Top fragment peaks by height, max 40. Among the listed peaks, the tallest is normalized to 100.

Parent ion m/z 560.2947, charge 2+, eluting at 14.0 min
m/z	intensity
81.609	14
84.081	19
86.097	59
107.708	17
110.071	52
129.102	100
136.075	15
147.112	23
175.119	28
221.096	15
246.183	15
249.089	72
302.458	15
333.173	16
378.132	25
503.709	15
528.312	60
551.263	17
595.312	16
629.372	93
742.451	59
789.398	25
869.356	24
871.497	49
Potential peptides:
#1 M[+15.9949]TELTAGRPK - 0.90
PTMs: oxidation on M1 | Formula: C46H82N14O16S | Theoretical neutral mass: 1118.5754 Da | Error: -0.5 ppm | Intensity explained: 61% | Backbone bonds with an ion: 4 of 9 | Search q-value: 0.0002 | Protein: Translation initiation factor eIF2B subunit gamma (100117574, A0A7M6W5N7) | Neutral mass: 1118.575 Da | Residues whose order the peaks leave open: M1-T2, T5-P9
Assigned peaks: 84.08 is immonium K-NH3, 86.10 is immonium L/I, 129.10 is y1-H2O, 147.11 is y1, 221.10 is a2, 249.09 is b2, 378.13 is b3, 629.37 is y6, 742.45 is y7, 871.50 is y8

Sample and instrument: The sample was prepared from Nasonia vitripennis. The proteins were cleaved with trypsin. Tandem mass spectra were obtained on Q Exactive HF.